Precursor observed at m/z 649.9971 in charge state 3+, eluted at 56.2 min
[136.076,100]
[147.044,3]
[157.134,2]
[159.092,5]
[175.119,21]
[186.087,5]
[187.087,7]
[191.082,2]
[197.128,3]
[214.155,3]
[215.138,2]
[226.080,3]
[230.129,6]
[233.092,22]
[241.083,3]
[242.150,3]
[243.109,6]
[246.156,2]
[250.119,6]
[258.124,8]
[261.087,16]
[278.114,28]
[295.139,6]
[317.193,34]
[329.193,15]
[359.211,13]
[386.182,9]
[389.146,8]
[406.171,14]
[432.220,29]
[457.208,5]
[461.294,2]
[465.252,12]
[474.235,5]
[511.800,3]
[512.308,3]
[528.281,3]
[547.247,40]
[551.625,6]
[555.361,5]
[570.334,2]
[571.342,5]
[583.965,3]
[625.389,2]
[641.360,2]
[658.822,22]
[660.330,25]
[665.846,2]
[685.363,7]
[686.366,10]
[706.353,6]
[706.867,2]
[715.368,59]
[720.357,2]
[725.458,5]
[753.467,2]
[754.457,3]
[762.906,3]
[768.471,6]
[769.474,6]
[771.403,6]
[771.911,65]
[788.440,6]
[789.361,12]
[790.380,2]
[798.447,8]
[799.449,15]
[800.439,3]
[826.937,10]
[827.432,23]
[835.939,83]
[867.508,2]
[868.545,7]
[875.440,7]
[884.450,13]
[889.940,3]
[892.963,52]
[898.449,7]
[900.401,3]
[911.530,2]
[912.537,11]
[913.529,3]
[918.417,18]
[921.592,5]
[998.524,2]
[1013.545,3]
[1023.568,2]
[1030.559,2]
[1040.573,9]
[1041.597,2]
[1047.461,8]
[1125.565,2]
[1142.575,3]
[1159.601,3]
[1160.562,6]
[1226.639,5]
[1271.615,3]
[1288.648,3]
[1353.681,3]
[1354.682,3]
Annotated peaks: 136.08 (Y immonium), 175.12 (y1), 214.16 (internal QL-CO), 242.15 (internal QL), 243.11 (internal NQ), 246.16 (y2), 250.12 (a2), 261.09 (b2-NH3), 278.11 (b2), 317.19 (y3), 386.18 (y7-H2O²⁺), 389.15 (b3-NH3), 406.17 (b3), 432.22 (y4), 528.28 (internal RIEE), 547.25 (y5), 658.82 (y11²⁺), 660.33 (y6), 706.35 (y12-H2O²⁺), 715.37 (y12²⁺), 762.91 (y13-H2O²⁺), 771.40 (b6-NH3), 771.91 (y13²⁺), 788.44 (b6), 789.36 (y7), 826.94 (y14-H2O²⁺), 827.43 (y14-NH3²⁺), 835.94 (y14²⁺), 884.45 (y15-NH3²⁺), 892.96 (y15²⁺), 900.40 (y8-H2O), 918.42 (y8), 1013.55 (b8-NH3), 1030.56 (b8), 1047.46 (y9), 1142.58 (b9-NH3), 1159.60 (b9), 1271.62 (b10-NH3), 1288.65 (b10)
Candidates, best first:
1) YNQLLRIEEELDDAAR, probability 0.99
Theoretical neutral mass: 1946.9698 Da
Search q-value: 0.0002
Protein: Enolase (eno, Q0RCG8)
Residues: 398-413
Species: Frankia alni
Order not shown by the fragments: none

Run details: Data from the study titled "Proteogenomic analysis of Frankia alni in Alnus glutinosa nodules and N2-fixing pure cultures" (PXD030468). The sample is from Frankia alni. Experimental condition: strain: ACN14a. The sample was digested using trypsin. The instrument was Q Exactive HF.